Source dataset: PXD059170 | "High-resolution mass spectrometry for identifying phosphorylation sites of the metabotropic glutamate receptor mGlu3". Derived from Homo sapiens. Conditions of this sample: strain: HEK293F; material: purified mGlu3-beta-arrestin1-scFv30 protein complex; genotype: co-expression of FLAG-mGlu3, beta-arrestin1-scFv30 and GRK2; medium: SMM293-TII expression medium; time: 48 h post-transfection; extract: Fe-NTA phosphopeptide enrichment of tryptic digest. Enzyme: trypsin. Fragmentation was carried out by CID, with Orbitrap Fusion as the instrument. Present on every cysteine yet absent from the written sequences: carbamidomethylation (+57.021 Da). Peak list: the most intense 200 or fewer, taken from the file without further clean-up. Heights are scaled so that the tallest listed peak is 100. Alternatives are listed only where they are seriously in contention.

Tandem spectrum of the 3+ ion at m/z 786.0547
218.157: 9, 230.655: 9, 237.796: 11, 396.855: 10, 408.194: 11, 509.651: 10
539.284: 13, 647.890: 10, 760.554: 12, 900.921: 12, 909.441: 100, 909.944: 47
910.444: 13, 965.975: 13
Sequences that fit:
1. (-17.03)-QVNTISEAIVAEEDEEGRLDR (prob. 60%)
Measured neutral mass: 2355.142 Da
Peak assignments:
909.44,y16^2
965.98,y17^2
539.28,b5
900.92,y16-NH3^2
408.19,b4-H2O
909.94,y16^2 13C
910.44,y16^2 13C2